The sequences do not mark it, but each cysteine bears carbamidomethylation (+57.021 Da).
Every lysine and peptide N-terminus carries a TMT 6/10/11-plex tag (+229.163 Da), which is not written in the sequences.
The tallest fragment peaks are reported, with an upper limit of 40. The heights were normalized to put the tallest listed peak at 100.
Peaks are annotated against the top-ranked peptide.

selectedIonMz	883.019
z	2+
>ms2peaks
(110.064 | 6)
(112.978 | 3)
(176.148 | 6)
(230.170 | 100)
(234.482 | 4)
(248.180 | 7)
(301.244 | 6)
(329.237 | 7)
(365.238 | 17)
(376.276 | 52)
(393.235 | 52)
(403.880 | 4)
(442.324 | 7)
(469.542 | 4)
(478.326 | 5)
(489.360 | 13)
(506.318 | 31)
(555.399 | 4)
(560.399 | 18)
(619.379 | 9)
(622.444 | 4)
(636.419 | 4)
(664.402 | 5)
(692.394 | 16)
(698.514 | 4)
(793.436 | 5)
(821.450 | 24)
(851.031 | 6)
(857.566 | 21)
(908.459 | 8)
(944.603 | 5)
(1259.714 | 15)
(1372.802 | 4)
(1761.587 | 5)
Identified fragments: 376.276 (y1 +K) | 489.360 (y2 +I) | 560.399 (y3 +A) | 857.566 (y6 +PSL) | 944.603 (y7 +S) | 1259.714 (y9 +WE) | 1372.802 (y10 +L) | 393.235 (b1 +Y) | 506.318 (b2 +L) | 692.394 (b3 +W) | 821.450 (b4 +E) | 908.459 (b5 +S) | 365.238 (a1) | 478.326 (a2) | 664.402 (a3) | 230.170 (intact tag)
Top candidate: YLWESPSLAIK
Reliability: 0.99
Calculated monoisotopic mass: 1764.0228 Da; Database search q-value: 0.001; Protein match: Elongator complex protein 1 (ELP1, O95163); Position in protein: 581-591; Protein's organism: Homo sapiens; Order not fixed by the main ion series: P6-L8

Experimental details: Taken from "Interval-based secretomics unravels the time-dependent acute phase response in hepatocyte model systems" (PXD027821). Source species: Homo sapiens. Experimental condition: material: secretome (cell culture supernatant). Protease used: trypsin. Source instrument: Q Exactive.